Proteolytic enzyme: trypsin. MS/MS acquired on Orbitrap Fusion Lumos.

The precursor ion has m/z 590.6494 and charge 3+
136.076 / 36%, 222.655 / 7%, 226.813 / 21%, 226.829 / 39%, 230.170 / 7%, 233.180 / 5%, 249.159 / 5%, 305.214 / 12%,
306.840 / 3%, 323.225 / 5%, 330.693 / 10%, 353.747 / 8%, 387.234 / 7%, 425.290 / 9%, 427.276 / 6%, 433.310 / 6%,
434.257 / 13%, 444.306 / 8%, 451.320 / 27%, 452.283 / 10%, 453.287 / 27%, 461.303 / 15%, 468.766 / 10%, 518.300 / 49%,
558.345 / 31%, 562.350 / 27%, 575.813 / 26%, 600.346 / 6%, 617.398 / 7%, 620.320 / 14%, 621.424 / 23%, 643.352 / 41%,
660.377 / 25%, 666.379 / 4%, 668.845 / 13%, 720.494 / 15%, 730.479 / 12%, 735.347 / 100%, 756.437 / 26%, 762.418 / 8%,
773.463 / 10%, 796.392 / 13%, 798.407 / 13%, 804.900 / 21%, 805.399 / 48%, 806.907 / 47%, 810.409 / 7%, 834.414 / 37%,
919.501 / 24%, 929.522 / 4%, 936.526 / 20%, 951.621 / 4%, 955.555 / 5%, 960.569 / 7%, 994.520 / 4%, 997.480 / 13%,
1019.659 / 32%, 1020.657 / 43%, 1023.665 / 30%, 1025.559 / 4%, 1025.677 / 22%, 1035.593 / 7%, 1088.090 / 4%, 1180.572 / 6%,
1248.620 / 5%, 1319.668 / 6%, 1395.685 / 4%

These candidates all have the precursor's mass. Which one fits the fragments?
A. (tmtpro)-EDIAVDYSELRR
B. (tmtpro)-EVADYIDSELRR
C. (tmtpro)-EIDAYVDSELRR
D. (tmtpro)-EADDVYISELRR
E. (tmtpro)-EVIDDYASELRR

Pick D, (tmtpro)-EADDVYISELRR.

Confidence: 99%
Peak labels:
mz,ion
136.076,Y immonium
222.655,y3^2
305.214,intact tag
330.693,y5^2
387.234,y6^2
427.276,y3-17
434.257,b1
444.306,y3
468.766,y7^2
518.300,y8^2
575.813,y9^2
620.320,b3
643.352,y5-17
660.377,y5
668.845,y11^2
735.347,b4
756.437,y6-17
773.463,y6
798.407,b11^2
834.414,b5
919.501,y7-17
936.526,y7
997.480,b6
1035.593,y8
1248.620,y10-17
1319.668,y11-17